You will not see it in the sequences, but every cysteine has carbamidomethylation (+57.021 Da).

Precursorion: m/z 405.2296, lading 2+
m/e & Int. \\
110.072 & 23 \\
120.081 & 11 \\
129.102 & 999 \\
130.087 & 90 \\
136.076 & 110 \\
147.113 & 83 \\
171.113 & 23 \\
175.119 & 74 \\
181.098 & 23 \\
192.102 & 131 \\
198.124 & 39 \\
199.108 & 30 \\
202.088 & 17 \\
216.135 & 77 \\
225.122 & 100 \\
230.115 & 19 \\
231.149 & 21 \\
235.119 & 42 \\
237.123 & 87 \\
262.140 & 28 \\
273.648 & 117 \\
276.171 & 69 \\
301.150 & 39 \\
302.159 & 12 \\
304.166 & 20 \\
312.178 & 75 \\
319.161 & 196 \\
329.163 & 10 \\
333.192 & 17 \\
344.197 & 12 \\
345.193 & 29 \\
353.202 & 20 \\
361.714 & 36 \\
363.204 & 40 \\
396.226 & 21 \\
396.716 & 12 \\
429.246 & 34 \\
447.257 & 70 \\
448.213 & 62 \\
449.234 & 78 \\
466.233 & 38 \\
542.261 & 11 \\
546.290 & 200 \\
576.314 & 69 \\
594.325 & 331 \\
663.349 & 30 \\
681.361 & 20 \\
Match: SKFKGDK, 0.99
Chemical formula: C36H60N10O11
Bonds covered: 6 of 6
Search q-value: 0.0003
Measured neutral mass: 808.445 Da
Assigned peaks: F immonium (120.08); y1-H2O+ (129.10); y1-NH3+ (130.09); y1+ (147.11); b2-H2O+ (198.12); b2-NH3+ (199.11); b2+ (216.14); y2+ (262.14); y3-H2O+ (301.15); y3+ (319.16); internal FKG (333.19); b3-H2O+ (345.19); y6-NH3++ (353.20); y6++ (361.71); b3+ (363.20); precursor-H2O++ (396.23); precursor-NH3++ (396.72); y4-H2O+ (429.25); y4+ (447.26); y5-H2O+ (576.31); y5+ (594.33); b6+ (663.35)

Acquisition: The biological material was derived from Homo sapiens. Sample conditions: run type: fraction series; material: kidney cortex biopsy, pooled; fraction: gel slice 08. enzyme=trypsin. The experiment used Q Exactive HF as its mass spectrometer.